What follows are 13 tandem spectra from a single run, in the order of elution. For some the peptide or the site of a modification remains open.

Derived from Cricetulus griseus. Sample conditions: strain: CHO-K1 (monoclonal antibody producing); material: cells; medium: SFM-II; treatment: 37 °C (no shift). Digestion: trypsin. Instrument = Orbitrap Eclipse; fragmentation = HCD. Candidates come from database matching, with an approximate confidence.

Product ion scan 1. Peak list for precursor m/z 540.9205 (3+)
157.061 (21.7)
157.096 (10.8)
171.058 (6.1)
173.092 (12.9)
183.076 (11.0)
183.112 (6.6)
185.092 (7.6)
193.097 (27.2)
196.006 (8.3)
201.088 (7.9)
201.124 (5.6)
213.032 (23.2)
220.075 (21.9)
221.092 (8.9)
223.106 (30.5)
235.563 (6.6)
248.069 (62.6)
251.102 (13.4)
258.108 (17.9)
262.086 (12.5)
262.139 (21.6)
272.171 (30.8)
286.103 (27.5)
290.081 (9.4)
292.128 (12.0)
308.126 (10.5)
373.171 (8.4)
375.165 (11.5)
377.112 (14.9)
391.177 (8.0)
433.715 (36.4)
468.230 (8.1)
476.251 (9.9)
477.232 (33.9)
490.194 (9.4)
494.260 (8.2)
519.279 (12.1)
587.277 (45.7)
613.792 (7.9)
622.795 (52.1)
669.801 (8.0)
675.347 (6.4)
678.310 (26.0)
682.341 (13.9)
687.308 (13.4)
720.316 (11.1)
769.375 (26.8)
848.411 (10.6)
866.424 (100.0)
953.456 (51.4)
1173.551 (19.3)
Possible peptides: {"SLM[+15.9949]GYVSGFGITEDK at M+1": "more likely than not, 65%"}
Fragment annotation: b2-H2O+ = 183.112, b2+ = 201.124, y2+ = 262.139, int SGF = 292.128, y3-H2O+ = 373.171, y8++ = 433.715, y9-H2O++ = 468.230, y9++ = 477.232, y8-H2O+ = 848.411, y8+ = 866.424, y9+ = 953.456

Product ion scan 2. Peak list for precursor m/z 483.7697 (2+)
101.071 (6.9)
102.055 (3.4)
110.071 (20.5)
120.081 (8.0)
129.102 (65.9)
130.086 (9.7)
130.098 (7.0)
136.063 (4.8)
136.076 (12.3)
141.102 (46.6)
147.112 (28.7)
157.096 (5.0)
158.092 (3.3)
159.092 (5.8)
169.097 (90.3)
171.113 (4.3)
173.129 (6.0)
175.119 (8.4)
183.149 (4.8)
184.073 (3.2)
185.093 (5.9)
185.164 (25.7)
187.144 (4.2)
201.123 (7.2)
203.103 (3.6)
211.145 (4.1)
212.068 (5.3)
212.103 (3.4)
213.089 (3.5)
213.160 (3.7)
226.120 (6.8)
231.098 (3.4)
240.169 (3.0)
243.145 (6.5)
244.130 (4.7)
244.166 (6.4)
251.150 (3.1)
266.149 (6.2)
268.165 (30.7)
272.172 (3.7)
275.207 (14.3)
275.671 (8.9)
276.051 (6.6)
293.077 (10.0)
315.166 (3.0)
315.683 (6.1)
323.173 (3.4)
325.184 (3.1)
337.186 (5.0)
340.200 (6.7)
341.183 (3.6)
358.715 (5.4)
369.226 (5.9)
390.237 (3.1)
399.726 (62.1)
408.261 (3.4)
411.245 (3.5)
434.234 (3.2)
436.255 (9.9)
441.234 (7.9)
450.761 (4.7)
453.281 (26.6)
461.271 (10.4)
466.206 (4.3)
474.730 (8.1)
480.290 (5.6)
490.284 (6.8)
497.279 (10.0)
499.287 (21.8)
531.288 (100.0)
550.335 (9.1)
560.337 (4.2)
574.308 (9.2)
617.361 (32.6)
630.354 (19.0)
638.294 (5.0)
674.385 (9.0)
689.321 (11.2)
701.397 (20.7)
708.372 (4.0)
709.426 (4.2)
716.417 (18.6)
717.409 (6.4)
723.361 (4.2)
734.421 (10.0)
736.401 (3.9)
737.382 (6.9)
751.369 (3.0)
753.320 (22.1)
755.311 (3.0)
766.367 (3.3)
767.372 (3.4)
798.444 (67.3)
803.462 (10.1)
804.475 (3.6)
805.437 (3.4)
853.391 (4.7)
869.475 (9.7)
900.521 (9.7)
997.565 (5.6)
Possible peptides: {"PAPAVPTGTR": "almost certain, 99%"}
Fragment annotation: a2+ = 141.102, y1-NH3+ = 158.092, b2+ = 169.097, y1+ = 175.119, b3+ = 266.149, int PAV = 268.165, y6++ = 315.683, b4+ = 337.186, y8++ = 399.726, a5+ = 408.261, y4+ = 434.234, b5+ = 436.255, y5+ = 531.288, y6+ = 630.354, y7+ = 701.397, y8+ = 798.444, y9+ = 869.475

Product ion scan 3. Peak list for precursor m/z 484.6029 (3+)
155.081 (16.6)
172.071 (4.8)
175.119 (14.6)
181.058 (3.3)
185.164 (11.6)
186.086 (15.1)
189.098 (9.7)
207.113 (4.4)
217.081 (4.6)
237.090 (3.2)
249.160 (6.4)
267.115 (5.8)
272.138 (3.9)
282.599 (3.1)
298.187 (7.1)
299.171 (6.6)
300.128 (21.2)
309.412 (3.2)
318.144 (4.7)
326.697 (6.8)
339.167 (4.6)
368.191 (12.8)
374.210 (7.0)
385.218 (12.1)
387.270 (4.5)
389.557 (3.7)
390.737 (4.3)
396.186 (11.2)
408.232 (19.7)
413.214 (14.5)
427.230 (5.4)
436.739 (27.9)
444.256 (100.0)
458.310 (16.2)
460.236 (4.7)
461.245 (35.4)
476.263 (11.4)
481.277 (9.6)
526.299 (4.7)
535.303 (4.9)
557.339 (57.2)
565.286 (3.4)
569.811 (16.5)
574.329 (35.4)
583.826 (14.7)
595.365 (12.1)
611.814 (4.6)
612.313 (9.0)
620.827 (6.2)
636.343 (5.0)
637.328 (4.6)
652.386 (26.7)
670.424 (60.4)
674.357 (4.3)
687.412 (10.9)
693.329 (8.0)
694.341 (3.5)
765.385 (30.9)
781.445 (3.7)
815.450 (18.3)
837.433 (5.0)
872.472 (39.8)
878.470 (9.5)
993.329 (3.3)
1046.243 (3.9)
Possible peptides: {"AGGKPPAGELLSQAR": "almost certain, 99%"}
Fragment annotation: y1+ = 175.119, b3+ = 186.086, y3+ = 374.210, y4+ = 461.245, y11++ = 569.811, y5+ = 574.329, b8+ = 636.343, y6+ = 687.412, b9+ = 765.385, b10+ = 878.470

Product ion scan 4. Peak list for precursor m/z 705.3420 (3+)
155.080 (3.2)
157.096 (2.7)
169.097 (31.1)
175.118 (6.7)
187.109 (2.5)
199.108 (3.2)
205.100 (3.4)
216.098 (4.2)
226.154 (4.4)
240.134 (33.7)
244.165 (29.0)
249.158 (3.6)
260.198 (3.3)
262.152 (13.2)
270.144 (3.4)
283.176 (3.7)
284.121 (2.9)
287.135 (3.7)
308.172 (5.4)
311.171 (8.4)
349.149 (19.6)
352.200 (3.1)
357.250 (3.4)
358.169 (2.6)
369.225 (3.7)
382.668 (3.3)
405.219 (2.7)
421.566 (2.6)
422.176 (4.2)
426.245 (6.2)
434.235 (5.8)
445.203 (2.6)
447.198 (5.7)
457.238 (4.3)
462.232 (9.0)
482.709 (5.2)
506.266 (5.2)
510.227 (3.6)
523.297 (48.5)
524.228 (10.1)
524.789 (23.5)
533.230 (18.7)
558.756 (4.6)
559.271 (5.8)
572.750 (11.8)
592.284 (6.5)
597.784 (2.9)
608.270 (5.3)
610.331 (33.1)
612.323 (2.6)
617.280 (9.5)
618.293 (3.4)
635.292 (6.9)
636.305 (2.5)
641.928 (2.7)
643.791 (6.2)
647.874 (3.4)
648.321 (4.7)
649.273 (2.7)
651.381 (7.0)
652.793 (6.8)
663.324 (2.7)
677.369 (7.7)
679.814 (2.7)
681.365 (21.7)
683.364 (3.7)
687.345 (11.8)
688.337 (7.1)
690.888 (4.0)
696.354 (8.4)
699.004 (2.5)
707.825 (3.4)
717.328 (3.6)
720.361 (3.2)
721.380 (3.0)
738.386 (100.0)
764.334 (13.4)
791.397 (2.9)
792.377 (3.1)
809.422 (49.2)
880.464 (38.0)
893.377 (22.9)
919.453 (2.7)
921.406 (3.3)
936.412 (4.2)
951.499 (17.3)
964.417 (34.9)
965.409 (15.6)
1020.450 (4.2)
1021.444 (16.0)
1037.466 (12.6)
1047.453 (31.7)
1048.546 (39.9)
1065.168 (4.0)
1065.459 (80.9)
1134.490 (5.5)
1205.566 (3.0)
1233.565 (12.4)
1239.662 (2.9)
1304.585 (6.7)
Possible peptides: {"RYWEEEATPAAAGASPGPPR at M+1": "almost certain, 99%"}
Fragment annotation: int PG = 155.080, int PA = 169.097, y1+ = 175.118, int TP = 199.108, int GAS = 216.098, int PAA = 240.134, y5++ = 262.152, int ATP = 270.144, int AGAS = 287.135, int PAAA = 311.171, y3-NH3+ = 352.200, y3+ = 369.225, b5++ = 382.668, y9++ = 405.219, y4+ = 426.245, b6++ = 447.198, b7++ = 482.709, y5-NH3+ = 506.266, y5+ = 523.297, b8-H2O++ = 524.228, b8++ = 533.230, b9-H2O++ = 572.750, b10-H2O++ = 608.270, y6+ = 610.331, b10++ = 617.280, b4+ = 635.292, b11-H2O++ = 643.791, b11++ = 652.793, y7+ = 681.365, prec-H2O+++ = 699.004, b13-H2O++ = 707.825, y8+ = 738.386, b5+ = 764.334, y9+ = 809.422, y10+ = 880.464, b6+ = 893.377, a7+ = 936.412, y11+ = 951.499, b7+ = 964.417, a8+ = 1037.466, b8-H2O+ = 1047.453, y12+ = 1048.546, b8+ = 1065.459, b10+ = 1233.565, b11+ = 1304.585

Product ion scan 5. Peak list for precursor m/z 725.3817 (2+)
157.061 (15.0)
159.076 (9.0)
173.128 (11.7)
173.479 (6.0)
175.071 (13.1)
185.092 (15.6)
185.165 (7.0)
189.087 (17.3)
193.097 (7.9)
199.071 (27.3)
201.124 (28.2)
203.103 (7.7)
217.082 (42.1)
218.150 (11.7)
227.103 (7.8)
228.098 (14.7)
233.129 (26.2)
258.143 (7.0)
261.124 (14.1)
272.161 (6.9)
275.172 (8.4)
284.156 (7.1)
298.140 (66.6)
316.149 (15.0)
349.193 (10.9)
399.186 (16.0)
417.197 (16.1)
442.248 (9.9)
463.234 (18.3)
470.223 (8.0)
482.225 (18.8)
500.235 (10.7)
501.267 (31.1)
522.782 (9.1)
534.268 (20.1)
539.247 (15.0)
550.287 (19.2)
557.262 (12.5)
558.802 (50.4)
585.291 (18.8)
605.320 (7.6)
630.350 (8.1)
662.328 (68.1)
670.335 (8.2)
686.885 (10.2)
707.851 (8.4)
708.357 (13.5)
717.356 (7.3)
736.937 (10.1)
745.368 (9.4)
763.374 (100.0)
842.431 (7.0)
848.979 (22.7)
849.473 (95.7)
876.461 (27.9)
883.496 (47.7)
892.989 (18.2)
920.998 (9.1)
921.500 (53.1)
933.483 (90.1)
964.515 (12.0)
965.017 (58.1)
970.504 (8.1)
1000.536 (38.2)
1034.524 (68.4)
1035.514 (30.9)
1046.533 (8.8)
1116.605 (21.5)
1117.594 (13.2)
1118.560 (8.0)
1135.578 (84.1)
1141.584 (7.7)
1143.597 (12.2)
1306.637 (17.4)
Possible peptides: {"DTVVTGLTGAANMAK at M+1": "highly likely, 90%"}
Fragment annotation: a2+ = 189.087, b2-H2O+ = 199.071, y2-NH3+ = 201.124, b2+ = 217.082, y2+ = 218.150, int VTG = 258.143, int TGL = 272.161, b3-H2O+ = 298.140, b3+ = 316.149, y3+ = 349.193, y4+ = 463.234, y5+ = 534.268, y7+ = 662.328, y8-H2O+ = 745.368, y8+ = 763.374, y9+ = 876.461, y10+ = 933.483, y11+ = 1034.524

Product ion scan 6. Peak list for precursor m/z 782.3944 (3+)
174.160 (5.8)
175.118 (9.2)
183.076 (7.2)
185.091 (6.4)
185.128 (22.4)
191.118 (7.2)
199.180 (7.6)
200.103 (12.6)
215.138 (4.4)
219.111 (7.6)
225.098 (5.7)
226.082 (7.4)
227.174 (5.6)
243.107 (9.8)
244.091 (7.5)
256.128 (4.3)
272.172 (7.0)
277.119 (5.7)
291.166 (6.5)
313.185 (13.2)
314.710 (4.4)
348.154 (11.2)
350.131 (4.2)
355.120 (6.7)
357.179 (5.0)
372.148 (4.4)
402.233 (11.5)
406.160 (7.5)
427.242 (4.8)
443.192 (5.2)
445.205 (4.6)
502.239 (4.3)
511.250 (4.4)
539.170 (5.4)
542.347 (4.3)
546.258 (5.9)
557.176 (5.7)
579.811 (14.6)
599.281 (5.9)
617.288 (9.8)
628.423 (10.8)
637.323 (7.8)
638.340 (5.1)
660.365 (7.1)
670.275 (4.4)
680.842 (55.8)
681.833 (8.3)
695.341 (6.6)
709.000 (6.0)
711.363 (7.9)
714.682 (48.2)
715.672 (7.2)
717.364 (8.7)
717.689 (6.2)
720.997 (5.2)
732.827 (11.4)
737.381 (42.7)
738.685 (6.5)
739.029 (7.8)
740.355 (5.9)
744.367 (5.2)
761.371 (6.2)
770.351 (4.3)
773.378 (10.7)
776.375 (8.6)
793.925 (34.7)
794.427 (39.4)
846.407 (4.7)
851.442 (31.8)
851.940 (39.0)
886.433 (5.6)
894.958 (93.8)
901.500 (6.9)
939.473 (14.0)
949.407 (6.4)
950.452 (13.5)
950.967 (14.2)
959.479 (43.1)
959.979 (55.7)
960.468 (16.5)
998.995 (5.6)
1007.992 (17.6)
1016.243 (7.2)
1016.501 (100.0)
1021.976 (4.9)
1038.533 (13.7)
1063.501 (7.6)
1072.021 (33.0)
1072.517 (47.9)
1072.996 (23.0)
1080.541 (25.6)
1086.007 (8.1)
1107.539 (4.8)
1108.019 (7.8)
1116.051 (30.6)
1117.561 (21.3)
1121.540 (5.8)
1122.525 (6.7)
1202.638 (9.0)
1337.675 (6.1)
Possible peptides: {"IAQNESDLISDEAQSDLALRR at M+1": "almost certain, 99%"}
Fragment annotation: y1+ = 175.118, b2+ = 185.128, int LI-CO = 199.180, int AQ = 200.103, int NE-H2O = 226.082, int LI = 227.174, int QN = 243.107, int NE = 244.091, b3+ = 313.185, int QNE = 372.148, y10++ = 579.811, y5+ = 628.423, y11++ = 637.323, y12++ = 680.842, y13++ = 737.381, y20+++ = 744.367, prec-NH3+++ = 776.375, y14++ = 793.925, y14++ M+1 = 794.427, y15++ = 851.442, y15++ M+1 = 851.940, y16-NH3++ = 886.433, y16++ = 894.958, y17-NH3++ = 950.967, y17++ = 959.479, y17++ M+1 = 959.979, y18-NH3++ = 1007.992, y18++ = 1016.501, y19-NH3++ = 1072.021, y19-NH3++ M+1 = 1072.517, y19++ = 1080.541, y20-NH3++ = 1107.539, y20++ = 1116.051

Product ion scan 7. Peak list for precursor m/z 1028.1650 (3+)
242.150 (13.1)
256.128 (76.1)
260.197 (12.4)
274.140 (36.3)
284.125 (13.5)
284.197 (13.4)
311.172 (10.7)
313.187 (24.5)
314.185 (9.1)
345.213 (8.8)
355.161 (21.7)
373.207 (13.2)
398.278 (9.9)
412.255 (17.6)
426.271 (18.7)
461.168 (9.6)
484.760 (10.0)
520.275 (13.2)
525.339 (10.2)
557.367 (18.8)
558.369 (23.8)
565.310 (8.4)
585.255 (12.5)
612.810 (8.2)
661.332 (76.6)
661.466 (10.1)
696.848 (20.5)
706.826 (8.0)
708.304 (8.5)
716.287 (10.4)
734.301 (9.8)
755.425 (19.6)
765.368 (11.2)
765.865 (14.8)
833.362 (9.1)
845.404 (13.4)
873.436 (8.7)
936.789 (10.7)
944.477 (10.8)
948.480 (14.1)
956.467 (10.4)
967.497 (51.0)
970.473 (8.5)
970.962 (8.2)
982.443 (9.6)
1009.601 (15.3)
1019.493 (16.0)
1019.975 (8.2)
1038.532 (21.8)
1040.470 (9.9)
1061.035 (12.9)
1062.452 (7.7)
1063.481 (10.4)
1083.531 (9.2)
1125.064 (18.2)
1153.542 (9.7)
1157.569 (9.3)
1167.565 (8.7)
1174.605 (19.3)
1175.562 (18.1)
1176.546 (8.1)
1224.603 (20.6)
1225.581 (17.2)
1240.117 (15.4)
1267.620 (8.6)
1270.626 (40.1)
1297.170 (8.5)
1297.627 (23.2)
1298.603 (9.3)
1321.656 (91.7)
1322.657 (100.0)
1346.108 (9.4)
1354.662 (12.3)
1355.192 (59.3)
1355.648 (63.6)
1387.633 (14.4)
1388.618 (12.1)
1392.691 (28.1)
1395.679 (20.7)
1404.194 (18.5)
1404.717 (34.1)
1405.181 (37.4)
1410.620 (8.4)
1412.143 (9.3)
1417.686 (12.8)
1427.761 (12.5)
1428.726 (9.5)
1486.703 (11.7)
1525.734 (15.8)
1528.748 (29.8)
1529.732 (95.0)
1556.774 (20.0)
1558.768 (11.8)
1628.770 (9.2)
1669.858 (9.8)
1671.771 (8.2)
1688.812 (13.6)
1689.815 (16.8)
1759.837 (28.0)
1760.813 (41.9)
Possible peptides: {"SSVVDDMVQSNHILYAPGEAPDHC[+57.0215]VVIK at M+2": "more likely than not, 80%", "SSVVDDMVQSN[+0.9840]HILYAPGEAPDHC[+57.0215]VVIK at M+1": "less likely, 15%"}
Deamidation and a 13C precursor both add about 1 Da.
Fragment annotation, assuming the first: b3-H2O+ = 256.128, y2+ = 260.197, b3+ = 274.140, int PGE = 284.125, a4+ = 345.213, int APGE = 355.161, b4+ = 373.207, int VDDM = 461.168, b6-H2O+ = 585.255, y11++ = 612.810, y12++ = 661.332, y13++ = 696.848, b13++ = 706.826, b7-H2O+ = 716.287, b7+ = 734.301, y6+ = 755.425, b8+ = 833.362, y8+ = 967.497, y9+ = 1038.532, y10+ = 1167.565, y11+ = 1224.603, y12+ = 1321.656, y12+ M+1 = 1322.657, y24-NH3++ = 1346.108, y24++ = 1354.662, y13+ = 1392.691, y25-NH3++ = 1395.679, y25++ = 1404.194, b14+ = 1525.734, b15-NH3+ = 1671.771, b15+ = 1688.812, b15+ M+1 = 1689.815, b16+ = 1759.837

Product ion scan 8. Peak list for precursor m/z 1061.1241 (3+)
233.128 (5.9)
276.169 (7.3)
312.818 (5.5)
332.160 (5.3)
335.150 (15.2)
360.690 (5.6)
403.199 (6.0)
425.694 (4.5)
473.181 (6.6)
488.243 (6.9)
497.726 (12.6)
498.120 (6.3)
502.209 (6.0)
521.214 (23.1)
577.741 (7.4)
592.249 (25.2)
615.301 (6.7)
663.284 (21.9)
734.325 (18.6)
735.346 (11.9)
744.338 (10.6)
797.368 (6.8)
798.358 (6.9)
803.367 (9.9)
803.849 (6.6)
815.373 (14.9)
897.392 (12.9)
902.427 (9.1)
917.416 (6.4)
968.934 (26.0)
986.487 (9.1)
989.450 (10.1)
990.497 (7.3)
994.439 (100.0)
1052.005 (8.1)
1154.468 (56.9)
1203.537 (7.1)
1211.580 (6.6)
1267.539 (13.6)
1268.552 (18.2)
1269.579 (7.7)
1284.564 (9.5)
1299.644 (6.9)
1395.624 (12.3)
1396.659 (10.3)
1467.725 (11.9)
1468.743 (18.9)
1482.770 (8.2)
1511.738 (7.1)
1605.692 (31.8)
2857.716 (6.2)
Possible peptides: {"TGLDDLEASSSYSSNEQQLC[+57.0215]PYAAAGEC[+57.0215]R at M+2": "highly likely, 95%"}
Fragment annotation: int PYA = 332.160, y2+ = 335.150, int PYAA = 403.199, y9++ = 497.726, b5+ = 502.209, y4+ = 521.214, y10++ = 577.741, y5+ = 592.249, b6+ = 615.301, y6+ = 663.284, y7+ = 734.325, b7+ = 744.338, b8-H2O+ = 797.368, b8+ = 815.373, y8+ = 897.392, b9+ = 902.427, b10+ = 989.450, y9+ = 994.439, y10+ = 1154.468, y11+ = 1267.539, y11+ M+1 = 1268.552, y12+ = 1395.624

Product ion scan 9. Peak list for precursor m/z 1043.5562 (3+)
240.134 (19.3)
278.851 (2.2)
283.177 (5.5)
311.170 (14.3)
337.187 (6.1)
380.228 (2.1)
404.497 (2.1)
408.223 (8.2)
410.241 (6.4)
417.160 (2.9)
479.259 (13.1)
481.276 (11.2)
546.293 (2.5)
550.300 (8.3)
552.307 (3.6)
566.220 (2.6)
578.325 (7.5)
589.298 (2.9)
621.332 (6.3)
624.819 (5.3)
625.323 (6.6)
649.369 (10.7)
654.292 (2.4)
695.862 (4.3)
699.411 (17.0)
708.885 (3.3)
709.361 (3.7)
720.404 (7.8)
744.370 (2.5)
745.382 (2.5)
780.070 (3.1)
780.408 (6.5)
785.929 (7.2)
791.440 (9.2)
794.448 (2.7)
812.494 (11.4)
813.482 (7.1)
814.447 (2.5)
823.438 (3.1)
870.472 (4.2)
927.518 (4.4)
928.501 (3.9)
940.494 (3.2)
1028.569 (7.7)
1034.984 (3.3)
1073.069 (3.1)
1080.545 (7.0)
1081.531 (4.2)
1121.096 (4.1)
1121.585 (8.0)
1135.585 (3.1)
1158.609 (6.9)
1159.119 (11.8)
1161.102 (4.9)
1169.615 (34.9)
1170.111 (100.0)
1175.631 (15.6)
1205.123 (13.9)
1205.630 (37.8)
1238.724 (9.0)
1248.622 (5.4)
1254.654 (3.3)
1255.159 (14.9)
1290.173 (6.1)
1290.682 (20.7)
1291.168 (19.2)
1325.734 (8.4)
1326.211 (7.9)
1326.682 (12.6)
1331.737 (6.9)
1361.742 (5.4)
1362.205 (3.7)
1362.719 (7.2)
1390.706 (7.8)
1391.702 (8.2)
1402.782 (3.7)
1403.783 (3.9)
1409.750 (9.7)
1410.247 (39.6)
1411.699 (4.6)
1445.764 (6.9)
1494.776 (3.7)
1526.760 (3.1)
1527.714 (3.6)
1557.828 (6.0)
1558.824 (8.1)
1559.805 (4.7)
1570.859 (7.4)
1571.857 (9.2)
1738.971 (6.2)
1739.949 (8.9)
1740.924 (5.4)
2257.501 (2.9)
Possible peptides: no peptide assigned

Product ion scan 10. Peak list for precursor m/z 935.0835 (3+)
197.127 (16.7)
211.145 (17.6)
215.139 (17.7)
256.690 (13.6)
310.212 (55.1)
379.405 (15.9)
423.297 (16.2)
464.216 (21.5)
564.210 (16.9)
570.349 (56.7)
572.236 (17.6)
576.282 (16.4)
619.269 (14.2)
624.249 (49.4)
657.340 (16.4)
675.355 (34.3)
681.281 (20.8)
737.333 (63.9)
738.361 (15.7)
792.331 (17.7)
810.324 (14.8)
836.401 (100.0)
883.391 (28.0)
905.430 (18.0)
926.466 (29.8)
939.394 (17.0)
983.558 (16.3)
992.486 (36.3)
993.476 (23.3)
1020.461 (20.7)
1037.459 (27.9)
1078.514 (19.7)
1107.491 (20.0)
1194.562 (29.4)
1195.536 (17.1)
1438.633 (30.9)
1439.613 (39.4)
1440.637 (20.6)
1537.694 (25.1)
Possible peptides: {"YDATMVEINPMVEDSDGVVLC[+57.0215]MDAK at M+1": "highly likely, 90%"}
Fragment annotation: y4+ = 464.216, b5-H2O+ = 564.210, int PMVED = 572.236, y5+ = 624.249, b6+ = 681.281, y6+ = 737.333, b7-H2O+ = 792.331, b7+ = 810.324, y7+ = 836.401, y16++ = 883.391, y9+ = 992.486, b9+ = 1037.459, y11+ = 1194.562, y13+ = 1438.633, y14+ = 1537.694

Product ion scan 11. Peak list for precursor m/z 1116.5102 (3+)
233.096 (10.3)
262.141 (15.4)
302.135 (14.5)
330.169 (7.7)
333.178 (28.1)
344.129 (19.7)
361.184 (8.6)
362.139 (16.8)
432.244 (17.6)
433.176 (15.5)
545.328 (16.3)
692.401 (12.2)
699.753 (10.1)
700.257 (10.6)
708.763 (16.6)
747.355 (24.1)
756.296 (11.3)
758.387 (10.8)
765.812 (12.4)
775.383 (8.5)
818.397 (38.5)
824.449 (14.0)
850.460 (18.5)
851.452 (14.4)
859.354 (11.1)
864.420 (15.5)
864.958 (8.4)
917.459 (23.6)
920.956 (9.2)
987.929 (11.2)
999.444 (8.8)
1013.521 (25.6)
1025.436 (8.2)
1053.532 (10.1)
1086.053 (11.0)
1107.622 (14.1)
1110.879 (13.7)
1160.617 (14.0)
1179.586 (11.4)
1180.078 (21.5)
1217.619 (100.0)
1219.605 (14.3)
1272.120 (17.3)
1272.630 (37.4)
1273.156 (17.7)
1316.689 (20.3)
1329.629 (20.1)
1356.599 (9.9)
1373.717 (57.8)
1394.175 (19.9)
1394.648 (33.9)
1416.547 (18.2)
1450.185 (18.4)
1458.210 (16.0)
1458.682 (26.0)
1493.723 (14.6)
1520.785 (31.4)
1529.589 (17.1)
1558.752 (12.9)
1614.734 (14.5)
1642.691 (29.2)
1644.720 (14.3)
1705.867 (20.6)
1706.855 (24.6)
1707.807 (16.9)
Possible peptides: {"MTEAQEDGQSTSELIGQFGVGFYSAFLVADK + a sodium ion in place of a proton (+21.982 Da) (site open)": "highly likely, 90%"}
Fragment annotation: b2+ = 233.096, y2+ = 262.141, int TEA = 302.135, y3+ = 333.178, b3-H2O+ = 344.129, b3+ = 362.139, y4+ = 432.244, b4+ = 433.176, y5+ = 545.328, y6+ = 692.401, y8+ = 850.460, y9+ = 1013.521, y10+ = 1160.617, y22++ = 1179.586, y22++ M+1 = 1180.078, y11+ = 1217.619, y24++ = 1272.120, y24++ M+1 = 1272.630, y12+ = 1316.689, y25++ = 1329.629, y13+ = 1373.717, y26++ = 1394.175, b13+ = 1416.547, y27++ = 1458.210, y28++ = 1493.723, y14+ = 1520.785, b14+ = 1529.589, b15+ = 1642.691, y16+ = 1705.867

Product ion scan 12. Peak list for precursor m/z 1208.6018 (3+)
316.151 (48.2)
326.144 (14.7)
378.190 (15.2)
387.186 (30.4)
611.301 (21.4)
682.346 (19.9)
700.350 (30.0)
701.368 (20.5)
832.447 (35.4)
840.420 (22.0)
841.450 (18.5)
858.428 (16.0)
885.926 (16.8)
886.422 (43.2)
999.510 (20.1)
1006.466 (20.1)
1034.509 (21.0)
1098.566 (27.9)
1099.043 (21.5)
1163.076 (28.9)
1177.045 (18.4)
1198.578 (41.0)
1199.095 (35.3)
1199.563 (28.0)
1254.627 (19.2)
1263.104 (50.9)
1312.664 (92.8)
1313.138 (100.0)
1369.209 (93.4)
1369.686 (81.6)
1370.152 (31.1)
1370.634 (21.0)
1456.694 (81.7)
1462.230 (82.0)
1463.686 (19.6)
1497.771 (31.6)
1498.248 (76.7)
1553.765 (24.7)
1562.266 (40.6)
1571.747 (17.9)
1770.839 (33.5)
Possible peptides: {"SLDALEAWIVEAEALLQAQDPTHSSDLSSIQER at M+1": "highly likely, 90%"}
Fragment annotation: b3+ = 316.151, int THS = 326.144, b4+ = 387.186, b6-H2O+ = 611.301, b7-H2O+ = 682.346, b7+ = 700.350, y6-H2O+ = 701.368, y7+ = 832.447, y16++ = 885.926, b8+ = 886.422, b9+ = 999.510, y9+ = 1034.509, b10+ = 1098.566, y21++ = 1163.076, y22++ = 1198.578, y23++ = 1263.104, y24++ = 1312.664, y25++ = 1369.209, y13+ = 1456.694, y26++ = 1462.230, y27++ = 1497.771, y28-NH3++ = 1553.765, y28++ = 1562.266, y14+ = 1571.747, y16+ = 1770.839

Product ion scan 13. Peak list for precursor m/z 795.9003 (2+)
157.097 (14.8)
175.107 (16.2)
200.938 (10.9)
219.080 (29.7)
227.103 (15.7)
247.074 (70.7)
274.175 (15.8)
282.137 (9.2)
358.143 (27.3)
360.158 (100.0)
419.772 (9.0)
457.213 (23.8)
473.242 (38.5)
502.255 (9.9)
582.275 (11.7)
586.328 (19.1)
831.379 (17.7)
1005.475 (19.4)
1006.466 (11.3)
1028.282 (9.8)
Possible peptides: {"DMIILPEMVGSMVGV": "highly likely, 90%"}
Fragment annotation: y2-H2O+ = 157.097, y2+ = 175.107, a2+ = 219.080, int PE = 227.103, b2+ = 247.074, y3+ = 274.175, int PEM = 358.143, b3+ = 360.158, int PEMV = 457.213, b4+ = 473.242, b5+ = 586.328, y10+ = 1005.475